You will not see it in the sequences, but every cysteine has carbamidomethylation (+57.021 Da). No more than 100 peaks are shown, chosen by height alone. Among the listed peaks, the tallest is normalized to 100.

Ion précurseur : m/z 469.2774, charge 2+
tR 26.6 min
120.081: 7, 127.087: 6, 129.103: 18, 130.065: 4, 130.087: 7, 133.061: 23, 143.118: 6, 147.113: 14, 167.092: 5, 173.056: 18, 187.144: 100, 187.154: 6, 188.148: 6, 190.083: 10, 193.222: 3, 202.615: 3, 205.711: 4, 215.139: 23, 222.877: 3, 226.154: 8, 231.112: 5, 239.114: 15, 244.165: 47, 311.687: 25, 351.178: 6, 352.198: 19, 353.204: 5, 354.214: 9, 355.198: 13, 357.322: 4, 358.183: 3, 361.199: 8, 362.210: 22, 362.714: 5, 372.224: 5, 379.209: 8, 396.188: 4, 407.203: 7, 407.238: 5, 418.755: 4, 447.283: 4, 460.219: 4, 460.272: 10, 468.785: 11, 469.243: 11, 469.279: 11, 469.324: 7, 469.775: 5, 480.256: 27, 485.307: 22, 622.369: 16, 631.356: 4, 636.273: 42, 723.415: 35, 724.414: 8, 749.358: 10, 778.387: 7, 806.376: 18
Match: TLTHLQPK (0.99)
Mods: none
Chemical formula: C42H72N12O12
Monoisotopic mass: 936.5393 Da
Error: +1.0 ppm
Share of listed intensity explained: 64%
Organism: Trichoplusia ni
Observed mass: 936.540 Da
Marked peaks:
147.11  y(1)
244.17  y(2)
372.22  y(3)
485.31  y(4)
622.37  y(5)
311.69  y(5)++
723.42  y(6)
362.21  y(6)++
418.76  y(7)++
215.14  b(2)
129.10  y(1)-H2O
130.09  y(1)-NH3
226.15  y(2)-H2O
354.21  y(3)-H2O
355.20  y(3)-NH3
187.14  a(2)
460.27  precursor-H2O++
469.28  precursor++
239.11  int(TH)
352.20  int(LTH)
379.21  int(HLQ)
480.26  int(THLQ)
188.15  a(2) 13C
353.20  int(LTH) 13C
362.71  y(6)++ 13C
724.41  y(6) 13C

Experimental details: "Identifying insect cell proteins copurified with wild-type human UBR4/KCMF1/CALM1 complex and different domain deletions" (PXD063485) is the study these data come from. Sample source (organism): Trichoplusia ni. Sample conditions: strain: High Five cells; material: purified recombinant human UBR4/KCMF1/CALM1 complex with copurified insect proteins; extract: HisTrap affinity and size-exclusion purification. Protein digestion was performed with trypsin. For these measurements the instrument was Orbitrap Exploris 480 and fragmentation was done by HCD.